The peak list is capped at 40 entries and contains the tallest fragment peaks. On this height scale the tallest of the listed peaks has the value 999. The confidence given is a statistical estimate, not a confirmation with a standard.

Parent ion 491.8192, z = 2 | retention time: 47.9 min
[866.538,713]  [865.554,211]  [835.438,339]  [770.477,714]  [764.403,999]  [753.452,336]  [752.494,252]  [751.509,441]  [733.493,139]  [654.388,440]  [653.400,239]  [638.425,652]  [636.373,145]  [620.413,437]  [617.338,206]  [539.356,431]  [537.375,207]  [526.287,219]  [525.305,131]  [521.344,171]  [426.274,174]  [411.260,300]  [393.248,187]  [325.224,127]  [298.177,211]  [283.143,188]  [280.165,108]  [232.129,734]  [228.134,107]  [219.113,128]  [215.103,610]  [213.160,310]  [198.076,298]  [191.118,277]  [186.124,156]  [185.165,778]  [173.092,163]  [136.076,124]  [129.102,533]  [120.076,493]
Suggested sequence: LVKPVTINV (confident, 98%)
Precursor error: +1.6 ppm; Matched intensity: 50%; Species: Homo sapiens; Order not fixed by the main ion series: L1-V2, K3-V5
Fragment assignments:
[866.538,713][?]  [865.554,211][b(8)]  [835.438,339][?]  [770.477,714][y(7)]  [764.403,999][?]  [753.452,336][y(7)-NH3]  [752.494,252][?]  [751.509,441][b(7)]  [733.493,139][b(7)-H2O]  [654.388,440][?]  [653.400,239][?]  [638.425,652][b(6)]  [636.373,145][?]  [620.413,437][b(6)-H2O]  [617.338,206][?]  [539.356,431][?]  [537.375,207][b(5)]  [526.287,219][?]  [525.305,131][PVTIN internal]  [521.344,171][?]  [426.274,174][y(8)-H2O++]  [411.260,300][PVTI internal]  [393.248,187][?]  [325.224,127][VKP internal]  [298.177,211][PVT internal]  [283.143,188][?]  [280.165,108][PVT-H2O internal]  [232.129,734][y(2)]  [228.134,107][IN internal]  [219.113,128][?]  [215.103,610][y(2)-NH3]  [213.160,310][b(2)]  [198.076,298][?]  [191.118,277][?]  [186.124,156][?]  [185.165,778][a(2)]  [173.092,163][?]  [136.076,124][?]  [129.102,533][?]  [120.076,493][?]

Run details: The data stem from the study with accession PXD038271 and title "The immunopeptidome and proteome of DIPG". The sample material stems from Homo sapiens. Proteolytic digestion was not part of the sample preparation.